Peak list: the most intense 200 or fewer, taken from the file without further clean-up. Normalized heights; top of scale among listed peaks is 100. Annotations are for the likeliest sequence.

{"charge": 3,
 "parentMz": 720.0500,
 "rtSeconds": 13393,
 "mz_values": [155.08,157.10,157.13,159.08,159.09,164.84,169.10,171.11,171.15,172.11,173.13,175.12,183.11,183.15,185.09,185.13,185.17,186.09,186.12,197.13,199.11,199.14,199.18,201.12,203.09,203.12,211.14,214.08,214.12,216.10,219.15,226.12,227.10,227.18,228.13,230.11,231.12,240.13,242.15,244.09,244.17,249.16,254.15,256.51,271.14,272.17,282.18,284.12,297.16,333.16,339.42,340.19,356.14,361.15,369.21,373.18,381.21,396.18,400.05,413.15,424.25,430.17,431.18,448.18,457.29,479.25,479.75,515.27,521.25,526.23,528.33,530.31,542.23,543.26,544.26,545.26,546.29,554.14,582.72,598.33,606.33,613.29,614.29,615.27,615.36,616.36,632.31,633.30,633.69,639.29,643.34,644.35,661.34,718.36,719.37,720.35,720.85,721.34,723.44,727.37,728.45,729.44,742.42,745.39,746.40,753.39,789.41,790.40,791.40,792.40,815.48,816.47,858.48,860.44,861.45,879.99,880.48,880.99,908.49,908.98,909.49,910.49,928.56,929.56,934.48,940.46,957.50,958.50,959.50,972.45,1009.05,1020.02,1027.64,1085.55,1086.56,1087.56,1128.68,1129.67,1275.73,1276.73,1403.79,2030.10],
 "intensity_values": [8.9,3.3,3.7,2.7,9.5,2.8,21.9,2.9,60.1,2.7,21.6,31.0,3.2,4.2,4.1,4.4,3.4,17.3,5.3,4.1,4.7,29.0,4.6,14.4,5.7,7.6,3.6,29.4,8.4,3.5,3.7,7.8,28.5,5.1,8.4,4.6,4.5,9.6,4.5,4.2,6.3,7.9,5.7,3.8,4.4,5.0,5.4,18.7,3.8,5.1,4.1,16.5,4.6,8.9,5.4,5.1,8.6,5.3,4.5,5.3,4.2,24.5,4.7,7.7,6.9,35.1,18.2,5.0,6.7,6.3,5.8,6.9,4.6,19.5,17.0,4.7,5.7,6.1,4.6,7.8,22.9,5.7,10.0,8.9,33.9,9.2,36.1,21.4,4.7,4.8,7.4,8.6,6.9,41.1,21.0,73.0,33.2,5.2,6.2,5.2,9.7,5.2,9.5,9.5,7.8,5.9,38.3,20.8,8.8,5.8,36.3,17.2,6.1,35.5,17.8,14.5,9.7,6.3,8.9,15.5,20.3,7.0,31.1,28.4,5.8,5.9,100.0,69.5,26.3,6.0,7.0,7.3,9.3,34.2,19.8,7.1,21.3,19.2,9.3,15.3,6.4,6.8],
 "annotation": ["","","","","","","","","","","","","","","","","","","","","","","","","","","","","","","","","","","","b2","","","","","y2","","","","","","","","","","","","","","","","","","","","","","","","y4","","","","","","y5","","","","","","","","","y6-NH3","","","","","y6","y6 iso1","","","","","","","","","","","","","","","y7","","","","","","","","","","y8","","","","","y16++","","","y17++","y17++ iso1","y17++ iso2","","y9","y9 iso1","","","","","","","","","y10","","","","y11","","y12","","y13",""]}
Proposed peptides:
1. [+43.0058]-VSLGPEEQFTVLSLSAGRPK (90%)
Modified residues: carbamylation on the N-terminus
Monoisotopic mass: 2157.1430 Da
Explained intensity: 15%
Bond coverage: 14 of 19
Protein match: Major vault protein (MVP, Q14764)
Protein's organism: Homo sapiens
Measured neutral mass: 2157.128 Da
Residues the ladder does not order: V1-S2, P5-E7, G17-R18, P19-K20

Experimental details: Taxonomy: Homo sapiens. Sample conditions: material: colon mucosa biopsy (sigmoid); clinical group: ulcerative colitis (non-inflamed tissue); method: nanoLC C18, Q Exactive Plus, positive DDA, label-free. The peptide ions were fragmented by HCD.